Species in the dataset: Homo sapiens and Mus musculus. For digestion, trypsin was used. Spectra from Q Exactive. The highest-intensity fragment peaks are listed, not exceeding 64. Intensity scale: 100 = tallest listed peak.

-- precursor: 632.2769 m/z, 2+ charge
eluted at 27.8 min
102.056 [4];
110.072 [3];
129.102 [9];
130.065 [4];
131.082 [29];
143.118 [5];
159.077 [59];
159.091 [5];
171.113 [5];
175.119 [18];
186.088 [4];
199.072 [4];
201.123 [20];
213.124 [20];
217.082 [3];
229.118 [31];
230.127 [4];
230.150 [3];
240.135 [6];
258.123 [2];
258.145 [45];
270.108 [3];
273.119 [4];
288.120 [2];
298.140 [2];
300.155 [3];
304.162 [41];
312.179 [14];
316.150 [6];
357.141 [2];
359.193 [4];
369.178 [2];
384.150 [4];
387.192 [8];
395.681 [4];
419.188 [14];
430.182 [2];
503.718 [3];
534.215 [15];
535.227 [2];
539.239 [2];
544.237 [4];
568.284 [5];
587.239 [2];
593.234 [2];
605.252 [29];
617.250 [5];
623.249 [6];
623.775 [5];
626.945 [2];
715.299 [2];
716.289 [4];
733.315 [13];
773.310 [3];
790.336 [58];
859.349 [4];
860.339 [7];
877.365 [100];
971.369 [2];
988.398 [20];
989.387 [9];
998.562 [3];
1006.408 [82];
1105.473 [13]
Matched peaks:
y1 +R: 175.12
y2 +E: 304.16
y3 +D: 419.19
y4 +D: 534.22
y5 +A: 605.25
y6 +Q: 733.32
y7 +G: 790.34
y8 +S: 877.37
y9 +E: 1006.41
y10 +V: 1105.47
b2 +SA: 159.08
b3 +V: 258.15
b4 +E: 387.19
y5-H2O: 587.24
y6-H2O: 715.30
y6-NH3: 716.29
y7-NH3: 773.31
y8-H2O: 859.35
y8-NH3: 860.34
y8-H2O++: 430.18
y9-H2O: 988.40
y9-NH3: 989.39
y10-H2O++: 544.24
b3-H2O: 240.14
b4-H2O: 369.18
a2: 131.08
a3: 230.15
a4: 359.19
int. AV-CO: 143.12
int. AV: 171.11
int. GQ: 186.09
int. ES-H2O: 199.07
int. VE-CO: 201.12
int. ES: 217.08
int. VE: 229.12
int. SGQ: 273.12
int. VES-H2O: 298.14
int. AVE: 300.16
int. VES: 316.15
Imm-E: 102.06
Proposed peptide: SAVESGQADDER
Confidence: confident
Chemical formula: C48H78N16O24 | Monoisotopic mass: 1262.5375 Da | Precursor error: +1.4 ppm | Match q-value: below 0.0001 | Observed mass: 1262.539 Da | Order not fixed by the main ion series: S1-A2